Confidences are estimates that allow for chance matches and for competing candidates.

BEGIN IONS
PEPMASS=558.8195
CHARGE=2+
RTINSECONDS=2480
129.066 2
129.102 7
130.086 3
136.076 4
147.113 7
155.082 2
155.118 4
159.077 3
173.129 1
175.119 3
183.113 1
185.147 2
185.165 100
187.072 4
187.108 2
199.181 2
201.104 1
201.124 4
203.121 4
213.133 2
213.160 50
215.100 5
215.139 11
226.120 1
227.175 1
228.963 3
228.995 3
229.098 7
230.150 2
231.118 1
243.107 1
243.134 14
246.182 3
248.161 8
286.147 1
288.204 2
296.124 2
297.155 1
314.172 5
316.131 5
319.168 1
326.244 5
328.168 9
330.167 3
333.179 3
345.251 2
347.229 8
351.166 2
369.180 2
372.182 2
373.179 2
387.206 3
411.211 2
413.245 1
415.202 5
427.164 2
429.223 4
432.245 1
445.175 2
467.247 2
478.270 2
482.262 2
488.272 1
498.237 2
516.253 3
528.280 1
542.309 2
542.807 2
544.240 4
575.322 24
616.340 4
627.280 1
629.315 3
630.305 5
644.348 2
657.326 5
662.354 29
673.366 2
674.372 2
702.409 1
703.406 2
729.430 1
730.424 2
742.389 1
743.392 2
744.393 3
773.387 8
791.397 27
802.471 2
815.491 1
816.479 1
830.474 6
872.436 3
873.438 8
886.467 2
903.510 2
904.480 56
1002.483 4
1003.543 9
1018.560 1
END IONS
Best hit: IVIESPMVTK [0.99]
Mods: none; Formula: C50H89N11O15S; Calculated monoisotopic mass: 1115.6260 Da; Error: -1.4 ppm; Intensity explained: 72%; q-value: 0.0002; Measured neutral mass: 1115.624 Da
Interpreted peaks:
mz,ion
147.113,y1
248.161,y2
347.229,y3
478.270,y4
575.322,y5
662.354,y6
791.397,y7
904.480,y8
1003.543,y9
213.160,b2
326.244,b3
129.102,y1-H2O
130.086,y1-NH3
230.150,y2-H2O
644.348,y6-H2O
773.387,y7-H2O
886.467,y8-H2O
185.165,a2
173.129,int VT-CO
183.113,int VT-H2O
201.104,int PM-CO
201.124,int VT
203.121,int MV-CO
215.139,int IE-CO
229.098,int PM
231.118,int MV
243.134,int IE
316.131,int SPM
328.168,int PMV
330.167,int IES
415.202,int SPMV
445.175,int ESPM

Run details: Digestion: trypsin. Instrument: Orbitrap Exploris 480, HCD.